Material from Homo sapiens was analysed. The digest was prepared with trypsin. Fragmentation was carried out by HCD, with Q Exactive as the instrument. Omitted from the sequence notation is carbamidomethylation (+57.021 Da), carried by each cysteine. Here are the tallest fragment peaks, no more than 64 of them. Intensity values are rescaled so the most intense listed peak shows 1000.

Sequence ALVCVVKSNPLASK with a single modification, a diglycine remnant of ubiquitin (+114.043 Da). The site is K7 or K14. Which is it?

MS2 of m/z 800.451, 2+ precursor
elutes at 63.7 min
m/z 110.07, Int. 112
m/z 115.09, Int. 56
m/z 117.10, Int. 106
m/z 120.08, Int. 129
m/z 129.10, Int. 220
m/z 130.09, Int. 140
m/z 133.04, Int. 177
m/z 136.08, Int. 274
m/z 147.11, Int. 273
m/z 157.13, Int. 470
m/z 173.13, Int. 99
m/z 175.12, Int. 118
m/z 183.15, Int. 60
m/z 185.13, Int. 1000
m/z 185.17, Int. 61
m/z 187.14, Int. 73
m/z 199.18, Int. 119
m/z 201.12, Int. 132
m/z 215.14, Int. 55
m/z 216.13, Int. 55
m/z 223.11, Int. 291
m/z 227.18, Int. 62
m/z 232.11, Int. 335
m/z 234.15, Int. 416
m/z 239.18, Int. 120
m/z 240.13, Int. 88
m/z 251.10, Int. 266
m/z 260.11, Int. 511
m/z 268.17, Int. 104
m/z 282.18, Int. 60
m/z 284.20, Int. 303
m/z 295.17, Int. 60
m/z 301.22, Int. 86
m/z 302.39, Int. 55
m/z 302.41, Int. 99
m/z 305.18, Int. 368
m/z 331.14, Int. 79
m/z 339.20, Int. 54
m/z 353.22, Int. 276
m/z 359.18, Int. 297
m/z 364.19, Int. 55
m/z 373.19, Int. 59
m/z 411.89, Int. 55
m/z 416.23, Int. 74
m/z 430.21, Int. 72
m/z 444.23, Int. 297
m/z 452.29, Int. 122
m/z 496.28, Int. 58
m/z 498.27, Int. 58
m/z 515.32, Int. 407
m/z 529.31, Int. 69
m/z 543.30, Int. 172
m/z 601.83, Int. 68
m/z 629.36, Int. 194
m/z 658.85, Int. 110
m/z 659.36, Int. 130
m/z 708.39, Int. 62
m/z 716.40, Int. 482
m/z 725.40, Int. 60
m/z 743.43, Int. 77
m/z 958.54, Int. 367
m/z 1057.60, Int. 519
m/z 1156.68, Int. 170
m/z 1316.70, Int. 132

The observation of y2 at 234.15, y5 at 515.32 and y7 at 716.40 is consistent with K7 and inconsistent with K14. The modification is placed on K7, which gives ALVCVVK[GG]SNPLASK.

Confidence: 0.99
Interpreted peaks: y1-H2O at 129.10 | y1-NH3 at 130.09 | Imm-C(cam) at 133.04 | y1 at 147.11 | a2 at 157.13 | b2 at 185.13 | y2-H2O at 216.13 | int. VC-CO at 232.11 | y2 at 234.15 | int. VC at 260.11 | int. PLA at 282.18 | b3 at 284.20 | y3 at 305.18 | int. VCV at 359.18 | int. LVC at 373.19 | a4 at 416.23 | b4 at 444.23 | y5 at 515.32 | y9²⁺ at 529.31 | b5 at 543.30 | y6 at 629.36 | y11²⁺ at 658.85 | y11²⁺ 13C at 659.36 | y12²⁺ at 708.39 | y7 at 716.40 | y8 at 958.54 | y9 at 1057.60 | y10 at 1156.68 | y11 at 1316.70